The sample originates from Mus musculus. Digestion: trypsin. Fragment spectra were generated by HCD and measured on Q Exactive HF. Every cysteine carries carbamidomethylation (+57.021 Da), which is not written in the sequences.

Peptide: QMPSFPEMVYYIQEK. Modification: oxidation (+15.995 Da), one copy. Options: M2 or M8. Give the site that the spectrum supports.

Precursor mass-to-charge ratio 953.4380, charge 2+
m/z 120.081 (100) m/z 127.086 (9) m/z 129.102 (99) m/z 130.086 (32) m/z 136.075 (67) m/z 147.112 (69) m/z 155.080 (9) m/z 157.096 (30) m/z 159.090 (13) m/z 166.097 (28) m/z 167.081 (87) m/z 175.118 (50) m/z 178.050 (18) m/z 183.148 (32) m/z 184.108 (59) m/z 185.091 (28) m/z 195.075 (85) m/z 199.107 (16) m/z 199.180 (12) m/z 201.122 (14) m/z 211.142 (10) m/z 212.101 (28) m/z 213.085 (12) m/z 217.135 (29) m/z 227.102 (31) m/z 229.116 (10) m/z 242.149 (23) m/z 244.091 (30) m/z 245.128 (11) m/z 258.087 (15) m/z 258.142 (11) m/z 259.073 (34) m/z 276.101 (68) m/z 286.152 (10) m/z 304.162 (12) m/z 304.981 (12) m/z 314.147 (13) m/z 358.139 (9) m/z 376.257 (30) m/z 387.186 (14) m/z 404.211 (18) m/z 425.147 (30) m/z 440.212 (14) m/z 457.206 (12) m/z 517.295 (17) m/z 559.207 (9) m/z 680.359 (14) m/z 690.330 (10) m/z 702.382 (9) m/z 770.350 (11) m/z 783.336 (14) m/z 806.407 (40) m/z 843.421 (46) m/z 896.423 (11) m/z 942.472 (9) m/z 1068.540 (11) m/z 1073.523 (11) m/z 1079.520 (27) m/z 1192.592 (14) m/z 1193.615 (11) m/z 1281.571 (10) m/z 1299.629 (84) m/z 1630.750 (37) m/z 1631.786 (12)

QM[Oxidation]PSFPEMVYYIQEK, with M2 as the site. There is a fit between b2 at 276.101, y8 at 1073.523 and y10 at 1299.629 and M2, and none between b2 at 276.101, y8 at 1073.523 and y10 at 1299.629 and M8.

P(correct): 0.99
Peak labels:
ion	m/z
y1 +K	147.112
y3 +QE	404.211
y4 +I	517.295
y5 +Y	680.359
y6 +Y	843.421
y8 +MV	1073.523
y10 +PE	1299.629
b2 +QM[Oxidation]	276.101
y1-H2O	129.102
y1-NH3	130.086
y2-H2O	258.142
y3-NH3	387.186
b2-CH4SO	212.101
b2-H2O	258.087
b2-NH3	259.073
internal PEM	358.139
internal PEMVYY	783.336
imm. F	120.081
imm. Y	136.075